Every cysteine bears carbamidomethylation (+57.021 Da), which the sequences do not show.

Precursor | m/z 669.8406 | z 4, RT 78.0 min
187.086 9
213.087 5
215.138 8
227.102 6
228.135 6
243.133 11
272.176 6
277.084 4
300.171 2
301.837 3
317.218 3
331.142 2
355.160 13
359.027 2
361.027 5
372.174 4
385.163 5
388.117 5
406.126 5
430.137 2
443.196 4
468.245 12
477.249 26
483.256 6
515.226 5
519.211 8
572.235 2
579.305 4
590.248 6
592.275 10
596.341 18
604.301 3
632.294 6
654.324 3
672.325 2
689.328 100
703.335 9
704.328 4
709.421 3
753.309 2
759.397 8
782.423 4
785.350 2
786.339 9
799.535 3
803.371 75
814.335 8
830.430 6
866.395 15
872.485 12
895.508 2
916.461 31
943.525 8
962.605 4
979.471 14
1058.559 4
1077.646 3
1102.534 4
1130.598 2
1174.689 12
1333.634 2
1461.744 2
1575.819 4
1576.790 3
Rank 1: IEEM[+15.9949]LAYLKPEQLWINPDCGLK [firm]
Precursor error: -0.2 ppm
Explained intensity: 72%
Backbone bonds with an ion: 14 of 21
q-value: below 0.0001
Observed mass: 2675.333 Da
Annotation: y6 689.328, y7 803.371, y8 916.461, y4 477.249, b7 866.395, b8 979.471, PEQ internal 355.160, PEQL internal 468.245, b2 243.133, y5 592.275, y7-NH3 786.339, b6 703.335, b4 519.211, a2 215.138, b5 632.294, LW-CO internal 272.176, KPEQ internal 483.256, IN internal 228.135, PE internal 227.102, EEM[+15.9949]-H2O internal 388.117, PD internal 213.087, EEM[+15.9949] internal 406.126, EM[+15.9949] internal 277.084, y9 1102.534, b3 372.174, PEQLW internal 654.324, a5 604.301, y3 317.218, LW internal 300.171, CGL internal 331.142, PDCG internal 430.137

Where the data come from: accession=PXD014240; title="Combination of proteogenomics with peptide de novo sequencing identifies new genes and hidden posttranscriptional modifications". Derived from Sordaria macrospora. Recorded for this sample: strain: R19027 (wild type); genotype: wild type; genome: PRJNA391581; material: mycelium; time: 7 days; medium: BMM liquid medium; method: trypsin digestion, pH 8. The digesting enzyme was trypsin.